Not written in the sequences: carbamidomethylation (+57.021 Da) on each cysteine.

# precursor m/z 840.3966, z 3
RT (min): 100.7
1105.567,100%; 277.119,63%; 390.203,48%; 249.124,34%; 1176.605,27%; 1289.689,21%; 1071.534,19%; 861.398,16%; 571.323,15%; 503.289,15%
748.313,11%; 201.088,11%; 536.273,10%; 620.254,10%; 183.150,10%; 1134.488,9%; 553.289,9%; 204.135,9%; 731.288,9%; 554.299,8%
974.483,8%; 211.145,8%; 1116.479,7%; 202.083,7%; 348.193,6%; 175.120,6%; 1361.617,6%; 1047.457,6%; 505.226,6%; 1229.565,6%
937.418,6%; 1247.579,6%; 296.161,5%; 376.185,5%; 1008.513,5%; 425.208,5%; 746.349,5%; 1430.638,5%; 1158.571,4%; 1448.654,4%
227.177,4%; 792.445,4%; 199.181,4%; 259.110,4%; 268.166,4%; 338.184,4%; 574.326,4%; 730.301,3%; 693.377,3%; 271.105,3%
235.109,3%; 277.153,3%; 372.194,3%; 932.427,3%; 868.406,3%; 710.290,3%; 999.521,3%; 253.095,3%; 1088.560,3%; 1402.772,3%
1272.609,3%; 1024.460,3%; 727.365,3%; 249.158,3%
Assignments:
  204.14 y2
  376.19 y4
  505.23 y5
  620.25 y6
  748.31 y7
  861.40 y8
  974.48 y9
  1071.53 y10
  536.27 y10++
  1158.57 y11
  1272.61 y12
  296.16 b3
  425.21 b4
  746.35 b7
  932.43 b8
  1047.46 b9
  1134.49 b10
  1247.58 b11
  1361.62 b12
  1448.65 b13
  730.30 y7-H2O
  731.29 y7-NH3
  1116.48 b10-H2O
  1229.57 b11-H2O
  1430.64 b13-H2O
  268.17 a3
  710.29 int. PSHWDS
Likeliest peptide: [Gln->pyro-Glu]-QLAEPSHWDSLNSPLIQDEGDGK (0.99)
Mass error: +2.7 ppm
Explained intensity: 29%
Bond coverage: 16 of 22
Stretches of unproven order: Q1-A3, P5-H7, G20-D21, G22-K23

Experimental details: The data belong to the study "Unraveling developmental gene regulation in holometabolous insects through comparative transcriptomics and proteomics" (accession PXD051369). The sample under study is from Bombyx mori. The sample: material: whole animal; time: pupa, day 3 post-pupation; stage: pupa. The digestion used trypsin. Fragmentation by HCD; spectra measured on Orbitrap Exploris 480.